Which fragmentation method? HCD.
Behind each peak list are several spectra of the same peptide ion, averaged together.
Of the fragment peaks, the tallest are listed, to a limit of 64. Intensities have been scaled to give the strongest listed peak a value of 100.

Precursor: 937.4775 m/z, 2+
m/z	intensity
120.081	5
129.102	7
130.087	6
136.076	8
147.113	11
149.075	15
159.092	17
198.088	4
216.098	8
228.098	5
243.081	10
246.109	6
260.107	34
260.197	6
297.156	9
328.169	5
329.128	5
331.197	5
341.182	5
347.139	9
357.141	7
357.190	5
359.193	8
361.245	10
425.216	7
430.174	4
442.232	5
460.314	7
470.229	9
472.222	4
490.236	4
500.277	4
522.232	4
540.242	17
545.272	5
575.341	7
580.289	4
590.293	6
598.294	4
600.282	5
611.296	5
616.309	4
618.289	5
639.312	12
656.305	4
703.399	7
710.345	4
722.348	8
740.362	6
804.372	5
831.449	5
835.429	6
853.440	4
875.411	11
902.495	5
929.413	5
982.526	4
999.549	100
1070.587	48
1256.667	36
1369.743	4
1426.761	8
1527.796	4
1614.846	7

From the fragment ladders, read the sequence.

The precursor's neutral mass is 1872.940 Da, given m/z 937.4775 and charge 2+.

y series (read from the C-terminus; start 19.018, water plus a proton):
y1 147.113: +128.095 = K
y2 260.197: +113.084 = L/I
y3 361.245: +101.048 = T
y4 460.314: +99.069 = V
y5 575.341: +115.027 = D
y6 703.399: +128.058 = Q
y7 831.449: +128.050 = Q
y8 902.495: +71.046 = A
y9 999.549: +97.054 = P
y10 1070.587: +71.038 = A
y11 1256.667: +186.080 = W
y12 1369.743: +113.076 = L/I
y13 1426.761: +57.018 = G
y15 1614.846: +188.085 = possibly S + T (order not shown)
Mass difference, last y ion to MH+: 259.10 = possibly C + R, or M + Q (order not shown)

The b series goes from the N-terminus, and its starting value is a proton (1.007):
b2 260.107: +259.100 = possibly C + R, or M + Q (order not shown)
b3 347.139: +87.032 = S
b 618.289: +271.150 = a gap (residues unknown)
b 804.372: +186.083 = W
b 875.411: +71.039 = A

b 347.139 plus y 1426.761 differs from the neutral mass plus two protons by 101.05 = T

That gives {259.100}STGLWAPAQQDVTLK; these steps do not settle the rest. Read L as L or I.

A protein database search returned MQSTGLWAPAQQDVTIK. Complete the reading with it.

MQ accounts for the 259.100 gap (calc. 259.099).
The peptide's calculated mass is 1872.940 Da.

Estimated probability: 0.99
Marked peaks: 147.113 is y1, 260.197 is y2, 361.245 is y3, 460.314 is y4, 575.341 is y5, 703.399 is y6, 831.449 is y7, 902.495 is y8, 999.549 is y9, 500.277 is y9^2, 1070.587 is y10, 1256.667 is y11, 1369.743 is y12, 1426.761 is y13, 1614.846 is y15, 260.107 is b2, 347.139 is b3, 618.289 is b6, 804.372 is b7, 875.411 is b8, 129.102 is y1-H2O, 130.087 is y1-NH3, 982.526 is y9-NH3, 243.081 is b2-NH3, 329.128 is b3-H2O, 430.174 is b4-H2O, 600.282 is b6-H2O, 590.293 is a6, 198.088 is int. QS-H2O, 216.098 is int. QS, 228.098 is int. STG-H2O, 246.109 is int. STG, 297.156 is int. PAQ, 357.190 is int. GLW, 359.193 is int. STGL, 425.216 is int. PAQQ, 540.242 is int. PAQQD, 639.312 is int. PAQQDV, 159.092 is immonium W